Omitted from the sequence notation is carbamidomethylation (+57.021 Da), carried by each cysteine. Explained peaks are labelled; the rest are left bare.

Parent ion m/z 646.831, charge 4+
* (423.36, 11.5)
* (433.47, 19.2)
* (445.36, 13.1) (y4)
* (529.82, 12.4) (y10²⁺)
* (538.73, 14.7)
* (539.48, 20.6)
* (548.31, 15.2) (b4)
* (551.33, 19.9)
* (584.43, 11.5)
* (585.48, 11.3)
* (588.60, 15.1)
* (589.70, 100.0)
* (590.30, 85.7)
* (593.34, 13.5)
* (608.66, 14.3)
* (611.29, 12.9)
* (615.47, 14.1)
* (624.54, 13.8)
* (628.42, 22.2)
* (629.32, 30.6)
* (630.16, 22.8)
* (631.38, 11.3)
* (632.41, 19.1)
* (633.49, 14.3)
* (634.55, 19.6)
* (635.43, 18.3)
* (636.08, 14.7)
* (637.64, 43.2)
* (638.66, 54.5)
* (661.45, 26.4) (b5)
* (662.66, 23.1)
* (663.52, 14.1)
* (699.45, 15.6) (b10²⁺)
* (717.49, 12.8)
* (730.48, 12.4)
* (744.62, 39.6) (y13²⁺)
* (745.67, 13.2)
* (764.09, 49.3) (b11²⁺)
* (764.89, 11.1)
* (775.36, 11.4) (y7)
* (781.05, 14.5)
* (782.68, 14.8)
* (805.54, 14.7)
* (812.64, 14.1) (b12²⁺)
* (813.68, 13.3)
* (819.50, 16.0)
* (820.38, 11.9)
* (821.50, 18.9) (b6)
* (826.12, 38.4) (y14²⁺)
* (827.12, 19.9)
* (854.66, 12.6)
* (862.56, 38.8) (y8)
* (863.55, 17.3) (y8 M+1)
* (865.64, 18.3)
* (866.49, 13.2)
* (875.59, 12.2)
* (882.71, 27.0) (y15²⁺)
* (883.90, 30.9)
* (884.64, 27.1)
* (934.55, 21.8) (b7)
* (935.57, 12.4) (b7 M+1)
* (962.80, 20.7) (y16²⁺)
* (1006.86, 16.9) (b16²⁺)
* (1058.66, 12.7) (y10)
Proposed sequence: RYDLLCLYYHEPVSSDKVAQK (fairly high)
Mods: only the fixed ones
Intensity explained: 31%
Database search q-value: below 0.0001
Protein: Calsequestrin-2 (Casq2, P51868)
Residues whose order the peaks leave open: R1-L4, Y9-H10, S15-D16, V18-K21

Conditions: The sample was obtained from Rattus norvegicus. Sample conditions: material: neonatal rat cardiomyocytes, membrane protein fraction. The digest was prepared with trypsin. Instrument: Orbitrap Fusion Lumos. Fragment tolerance: 0.5 m/z.